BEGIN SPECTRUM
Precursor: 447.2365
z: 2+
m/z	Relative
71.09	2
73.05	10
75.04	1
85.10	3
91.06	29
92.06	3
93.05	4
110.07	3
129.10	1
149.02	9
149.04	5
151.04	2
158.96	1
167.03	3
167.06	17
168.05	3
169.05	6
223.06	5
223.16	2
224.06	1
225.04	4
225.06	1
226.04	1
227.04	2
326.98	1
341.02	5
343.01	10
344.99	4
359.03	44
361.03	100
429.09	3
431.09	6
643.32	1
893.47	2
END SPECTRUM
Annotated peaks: 643.32 [y5] | 129.10 [y1-H2O] | 223.16 [a2] | 893.47 [p] | 110.07 [immonium H]
Best candidate: HILMHDK (uncertain)

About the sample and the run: Species of origin: Nitrososphaera viennensis EN76. Recorded for this sample: strain: EN76; material: membrane fraction; medium: freshwater medium with ammonium chloride and pyruvate; setting: continuous bioreactor culture; extract: n-dodecyl-beta-D-maltoside solubilised membrane proteins, gel bands. The proteins had been digested by trypsin. The measurements were made on Q Exactive HF. The peak lists were processed by MaxQuant, which moves fragments of known charge to their 1+ m/z.